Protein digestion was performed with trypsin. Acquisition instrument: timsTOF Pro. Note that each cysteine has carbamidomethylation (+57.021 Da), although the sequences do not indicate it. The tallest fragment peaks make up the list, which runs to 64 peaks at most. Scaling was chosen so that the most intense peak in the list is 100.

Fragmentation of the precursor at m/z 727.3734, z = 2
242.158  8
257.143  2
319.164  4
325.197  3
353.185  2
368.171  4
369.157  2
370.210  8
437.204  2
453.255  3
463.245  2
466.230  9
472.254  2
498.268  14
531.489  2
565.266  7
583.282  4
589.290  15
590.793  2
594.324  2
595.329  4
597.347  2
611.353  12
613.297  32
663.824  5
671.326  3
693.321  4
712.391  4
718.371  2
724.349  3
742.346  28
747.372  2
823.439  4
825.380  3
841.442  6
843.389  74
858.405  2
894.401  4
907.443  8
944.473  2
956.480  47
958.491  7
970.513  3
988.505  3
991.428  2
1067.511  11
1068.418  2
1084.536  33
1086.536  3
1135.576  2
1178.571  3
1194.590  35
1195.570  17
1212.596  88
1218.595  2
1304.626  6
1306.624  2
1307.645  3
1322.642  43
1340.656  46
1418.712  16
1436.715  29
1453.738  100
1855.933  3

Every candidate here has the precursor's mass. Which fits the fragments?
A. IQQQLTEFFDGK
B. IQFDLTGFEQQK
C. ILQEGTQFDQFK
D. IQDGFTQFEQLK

Chosen: A (IQQQLTEFFDGK). Series b and y, matched ions: 17 for A, 4 for B, 2 for C and 3 for D.

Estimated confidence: 0.99
Peak labels:
- 319.164: y(3)
- 466.230: y(4)
- 613.297: y(5)
- 742.346: y(6)
- 843.389: y(7)
- 956.480: y(8)
- 1084.536: y(9)
- 1212.596: y(10)
- 1340.656: y(11)
- 370.210: b(3)
- 498.268: b(4)
- 611.353: b(5)
- 712.391: b(6)
- 841.442: b(7)
- 988.505: b(8)
- 1135.576: b(9)
- 1307.645: b(11)
- 825.380: y(7)-H2O
- 1067.511: y(9)-NH3
- 1194.590: y(10)-H2O
- 1195.570: y(10)-NH3
- 1322.642: y(11)-H2O
- 353.185: b(3)-NH3
- 594.324: b(5)-NH3
- 823.439: b(7)-H2O
- 970.513: b(8)-H2O
- 718.371: p-H2O++
- 1453.738: p